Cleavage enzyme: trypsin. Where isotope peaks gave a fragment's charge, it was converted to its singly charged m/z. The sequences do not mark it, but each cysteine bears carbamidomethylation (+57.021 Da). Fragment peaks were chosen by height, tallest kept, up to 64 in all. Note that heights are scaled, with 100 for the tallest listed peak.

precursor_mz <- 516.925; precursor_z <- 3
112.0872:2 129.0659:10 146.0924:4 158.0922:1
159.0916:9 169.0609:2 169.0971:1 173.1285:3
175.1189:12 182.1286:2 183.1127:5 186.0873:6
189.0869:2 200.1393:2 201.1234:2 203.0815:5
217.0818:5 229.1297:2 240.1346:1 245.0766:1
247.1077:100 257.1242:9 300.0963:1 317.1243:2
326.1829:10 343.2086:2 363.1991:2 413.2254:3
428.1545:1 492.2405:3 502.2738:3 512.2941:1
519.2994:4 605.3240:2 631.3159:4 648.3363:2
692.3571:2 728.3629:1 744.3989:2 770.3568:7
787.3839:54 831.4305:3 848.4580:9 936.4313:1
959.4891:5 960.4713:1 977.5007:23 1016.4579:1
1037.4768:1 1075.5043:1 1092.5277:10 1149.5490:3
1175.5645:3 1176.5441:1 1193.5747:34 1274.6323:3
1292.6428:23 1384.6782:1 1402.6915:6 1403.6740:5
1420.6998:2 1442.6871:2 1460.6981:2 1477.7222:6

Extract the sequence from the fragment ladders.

The uncharged mass of the precursor at m/z 516.925 (3+) is 1547.753 Da.

y series read C-terminus first; origin at water plus a proton (19.018):
y1 175.1189: +156.1011 = R
y ion 519.2994: +344.1805 = an unresolved gap
y ion 648.3363: +129.0369 = E
y ion 848.4580: +200.1217 = maybe L/I + S, or T + V; order not shown
y ion 977.5007: +129.0427 = E
y ion 1092.5277: +115.0270 = D
y ion 1193.5747: +101.0470 = T
y ion 1292.6428: +99.0681 = V
y ion 1420.6998: +128.0570 = Q
y ion 1477.7222: +57.0224 = G
Last y ion to MH+: 71.04 = A

From a start of one proton (1.007), the b ions read from the N-terminal end:
b ion 129.0659: +128.0586 = maybe Q, or A + G; order not shown
b ion 257.1242: +128.0583 = Q

Partial sequence: AGQVTDE(200.1217 Da)E(344.1805 Da)R.

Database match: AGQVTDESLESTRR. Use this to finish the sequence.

SL weighs 200.116, for the gap of 200.1217.
STR weighs 344.181, for the gap of 344.1805.
The peptide's calculated mass is 1547.754 Da.

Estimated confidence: very strong
Fragment ions: 112.09 (immonium R-17), 129.07 (b(2)), 158.09 (y(1)-17), 173.13 (int. VT-28), 175.12 (y(1)), 183.11 (int. VT-18), 186.09 (int. GQ), 189.09 (int. ST), 201.12 (int. VT), 217.08 (int. TD), 229.13 (a(3)), 245.08 (int. DE), 257.12 (b(3)), 502.27 (y(4)-17), 519.30 (y(4)), 631.32 (y(5)-17), 648.34 (y(5)), 744.40 (y(6)-17), 831.43 (y(7)-17), 848.46 (y(7)), 959.49 (y(8)-18), 960.47 (y(8)-17), 977.50 (y(8)), 1075.50 (y(9)-17), 1092.53 (y(9)), 1175.56 (y(10)-18), 1176.54 (y(10)-17), 1193.57 (y(10)), 1274.63 (y(11)-18), 1292.64 (y(11)), 1402.69 (y(12)-18), 1403.67 (y(12)-17), 1420.70 (y(12)), 1460.70 (y(13)-17), 1477.72 (y(13))